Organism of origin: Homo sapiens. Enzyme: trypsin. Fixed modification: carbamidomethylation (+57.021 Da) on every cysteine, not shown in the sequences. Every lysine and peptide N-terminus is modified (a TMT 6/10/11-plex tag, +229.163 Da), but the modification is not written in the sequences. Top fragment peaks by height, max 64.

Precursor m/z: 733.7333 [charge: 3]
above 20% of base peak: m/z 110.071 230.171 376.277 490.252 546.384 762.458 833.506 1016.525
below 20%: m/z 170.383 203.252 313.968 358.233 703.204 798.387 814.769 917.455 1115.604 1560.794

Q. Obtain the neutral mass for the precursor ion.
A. By the relation M = (m/z − 1.00728) × 3, M is 2198.178 Da.

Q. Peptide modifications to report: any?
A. Nope.

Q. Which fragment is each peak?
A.
m/z 376.277: y1 +K
m/z 546.384: y3 +GI
m/z 762.458: y5 +TD
m/z 833.506: y6 +A
m/z 490.252: b2 +ME
m/z 917.455: b6
m/z 1016.525: b7 +V
m/z 1115.604: b8 +V
m/z 798.387: b5-H2O
m/z 110.071: imm H
m/z 230.171: tag ion

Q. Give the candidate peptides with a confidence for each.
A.
* MEPQTTVVHNATDGIK (high)

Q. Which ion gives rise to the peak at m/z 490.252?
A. m/z 490.252 is assigned as b2, that is, the first 2 residues (ME), charge 1+.